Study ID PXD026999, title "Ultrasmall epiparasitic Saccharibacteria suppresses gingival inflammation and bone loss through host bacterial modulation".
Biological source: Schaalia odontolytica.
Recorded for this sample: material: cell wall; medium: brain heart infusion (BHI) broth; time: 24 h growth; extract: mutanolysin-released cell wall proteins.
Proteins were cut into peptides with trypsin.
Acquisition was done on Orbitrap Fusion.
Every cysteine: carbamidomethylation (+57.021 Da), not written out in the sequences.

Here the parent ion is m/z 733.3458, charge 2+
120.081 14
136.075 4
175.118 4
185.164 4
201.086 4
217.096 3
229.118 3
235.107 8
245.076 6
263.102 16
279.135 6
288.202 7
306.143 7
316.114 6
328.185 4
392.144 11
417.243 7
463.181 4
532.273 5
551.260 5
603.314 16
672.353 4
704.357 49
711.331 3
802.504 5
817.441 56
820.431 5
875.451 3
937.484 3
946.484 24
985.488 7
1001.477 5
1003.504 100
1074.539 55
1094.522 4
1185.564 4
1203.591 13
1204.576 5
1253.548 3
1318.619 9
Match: FDEAGELTADEIR (prob. 99%)
Mass error: +2.6 ppm; Explained intensity: 85%; Cleavages seen: 12 of 12; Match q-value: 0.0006; Specificity: one end was not made by the enzyme
Ion assignments:
mz,ion
120.081,immonium F
175.118,y1
201.086,int(EA)
235.107,a2
245.076,int(DE)
263.102,b2
288.202,y2
316.114,int(DEA)
392.144,b3
417.243,y3
463.181,b4
532.273,y4
603.314,y5
704.357,y6
817.441,y7
946.484,y8
985.488,y9-H2O
1003.504,y9
1074.539,y10
1185.564,y11-H2O
1203.591,y11
1318.619,y12